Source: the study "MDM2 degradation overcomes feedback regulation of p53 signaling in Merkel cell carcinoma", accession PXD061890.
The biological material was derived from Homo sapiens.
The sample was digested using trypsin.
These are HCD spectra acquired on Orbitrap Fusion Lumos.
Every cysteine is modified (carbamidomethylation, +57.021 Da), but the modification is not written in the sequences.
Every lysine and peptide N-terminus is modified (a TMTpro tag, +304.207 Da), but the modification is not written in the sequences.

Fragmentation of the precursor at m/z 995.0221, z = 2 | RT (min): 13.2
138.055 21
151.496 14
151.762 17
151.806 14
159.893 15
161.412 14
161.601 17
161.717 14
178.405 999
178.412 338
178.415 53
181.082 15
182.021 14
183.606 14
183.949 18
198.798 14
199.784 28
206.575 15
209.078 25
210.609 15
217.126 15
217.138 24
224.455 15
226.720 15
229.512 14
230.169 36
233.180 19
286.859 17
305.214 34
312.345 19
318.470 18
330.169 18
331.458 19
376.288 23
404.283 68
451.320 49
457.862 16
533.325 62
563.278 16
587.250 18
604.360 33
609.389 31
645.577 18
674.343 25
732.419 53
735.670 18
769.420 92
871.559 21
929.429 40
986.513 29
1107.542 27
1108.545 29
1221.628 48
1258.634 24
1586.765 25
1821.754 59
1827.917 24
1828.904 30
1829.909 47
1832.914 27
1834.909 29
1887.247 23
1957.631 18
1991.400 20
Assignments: {"451.32": "y1+", "609.39": "y3+", "769.42": "y4+", "404.28": "b1+", "533.33": "b2+", "604.36": "b3+", "732.42": "b4+", "1107.54": "b7+", "376.29": "a1+", "986.51": "precursor-NH3++", "305.21": "intact tag", "1108.55": "b7+ isotope"}
Call: VEAQSCQLCGTK
Estimated confidence: 0.99
Mass error: -1.0 ppm
Share of listed intensity explained: 18%
Backbone bonds with an ion: 8 of 11
Protein: PR domain zinc finger protein 15 (PRDM15, P57071)
Protein positions: 856-867